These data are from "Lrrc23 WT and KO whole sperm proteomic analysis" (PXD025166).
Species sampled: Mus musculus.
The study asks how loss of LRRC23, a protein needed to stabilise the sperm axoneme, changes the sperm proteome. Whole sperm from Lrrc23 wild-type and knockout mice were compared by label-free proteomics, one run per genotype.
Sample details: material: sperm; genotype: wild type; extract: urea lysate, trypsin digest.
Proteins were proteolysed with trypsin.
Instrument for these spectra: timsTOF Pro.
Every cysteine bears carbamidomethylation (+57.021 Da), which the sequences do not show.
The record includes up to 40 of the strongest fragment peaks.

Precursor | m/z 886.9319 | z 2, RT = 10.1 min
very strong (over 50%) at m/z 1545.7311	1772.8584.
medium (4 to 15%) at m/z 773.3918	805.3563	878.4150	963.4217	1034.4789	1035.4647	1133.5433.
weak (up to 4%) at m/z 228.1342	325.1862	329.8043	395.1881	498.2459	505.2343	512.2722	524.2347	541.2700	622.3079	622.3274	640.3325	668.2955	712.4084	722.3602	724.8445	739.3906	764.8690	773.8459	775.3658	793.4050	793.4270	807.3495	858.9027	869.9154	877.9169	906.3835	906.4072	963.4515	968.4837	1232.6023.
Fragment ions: {"505.2343": "y4", "668.2955": "y5", "805.3563": "y6", "906.4072": "y7", "963.4217": "y8", "1034.4789": "y9", "1133.5433": "y10", "1232.6023": "y11", "724.8445": "y13 2+", "1545.7311": "y14", "228.1342": "b2", "325.1862": "b3", "541.2700": "b5", "640.3325": "b6", "739.3906": "b7", "764.8690": "y14-NH3 2+", "524.2347": "b5-NH3", "622.3274": "b6-H2O", "722.3602": "b7-NH3", "793.4050": "b8-NH3", "877.9169": "prec-H2O 2+", "878.4150": "prec-NH3 2+", "1772.8584": "prec", "512.2722": "int PESVV"}
What it could be:
- NLPESVVAGTHYSQDR 0.99
Mods: none
Calculated monoisotopic mass: 1771.8489 Da
Bond coverage: 10 of 15
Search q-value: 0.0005
Protein: Adenylate kinase 7 (Ak7, Q9D2H2)
Position in protein: 428-443
Taxon: Mus musculus
Termini: one end was not made by the enzyme
Residues the ladder does not order: N1-L2, E4-S5, S13-R16